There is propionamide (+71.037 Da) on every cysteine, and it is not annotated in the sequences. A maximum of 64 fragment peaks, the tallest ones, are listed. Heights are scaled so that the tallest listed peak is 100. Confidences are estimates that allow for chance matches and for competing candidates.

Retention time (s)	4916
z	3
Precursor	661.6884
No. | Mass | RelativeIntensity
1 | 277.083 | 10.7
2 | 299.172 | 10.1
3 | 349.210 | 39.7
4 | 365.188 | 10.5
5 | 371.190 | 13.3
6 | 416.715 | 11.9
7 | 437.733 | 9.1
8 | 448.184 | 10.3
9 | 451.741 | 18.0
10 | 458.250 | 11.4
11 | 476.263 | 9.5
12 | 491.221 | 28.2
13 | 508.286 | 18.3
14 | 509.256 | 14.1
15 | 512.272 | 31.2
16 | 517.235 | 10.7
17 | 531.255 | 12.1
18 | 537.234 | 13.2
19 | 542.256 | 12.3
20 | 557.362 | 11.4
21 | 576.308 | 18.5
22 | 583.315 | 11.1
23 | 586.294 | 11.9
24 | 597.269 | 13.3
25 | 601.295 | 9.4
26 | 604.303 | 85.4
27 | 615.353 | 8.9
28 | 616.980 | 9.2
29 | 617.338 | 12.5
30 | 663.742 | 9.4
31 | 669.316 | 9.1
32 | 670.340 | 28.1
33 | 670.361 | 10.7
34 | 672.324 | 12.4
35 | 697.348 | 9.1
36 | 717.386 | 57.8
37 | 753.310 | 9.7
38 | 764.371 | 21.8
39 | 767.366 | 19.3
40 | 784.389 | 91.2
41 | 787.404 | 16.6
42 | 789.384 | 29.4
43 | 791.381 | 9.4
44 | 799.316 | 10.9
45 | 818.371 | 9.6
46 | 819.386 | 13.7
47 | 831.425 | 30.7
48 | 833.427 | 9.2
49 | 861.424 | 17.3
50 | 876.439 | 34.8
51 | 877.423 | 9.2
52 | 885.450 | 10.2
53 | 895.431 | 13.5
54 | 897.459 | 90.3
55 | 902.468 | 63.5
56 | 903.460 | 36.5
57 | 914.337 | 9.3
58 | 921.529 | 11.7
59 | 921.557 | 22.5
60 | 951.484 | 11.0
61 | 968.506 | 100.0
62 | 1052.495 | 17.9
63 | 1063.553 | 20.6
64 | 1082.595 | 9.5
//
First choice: TM(ox)ELLINAIAINSAYTTK 0.99
Precursor error: +2.0 ppm; Intensity explained: 54%; Protein: Plasma membrane calcium-transporting ATPase 2 (ATP2B2, Q01814); Position in protein: 534-551; Protein's organism: Homo sapiens; Order not fixed by the main ion series: T1-L4, T16-K18
Marked peaks: {"y3": 349.210, "y4": 512.272, "y5": 583.315, "y6": 670.340, "y7": 784.389, "y8": 897.459, "y9": 968.506, "b4": 491.221, "b5": 604.303, "b6": 717.386, "b7": 831.425, "b8": 902.468, "y7-NH3": 767.366, "y9-NH3": 951.484, "b5-H2O": 586.294, "b8-NH3": 885.450, "a5": 576.308, "INA internal": 299.172}

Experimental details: Material from Homo sapiens was analysed. The digest was prepared with trypsin. The instrument used was timsTOF Pro.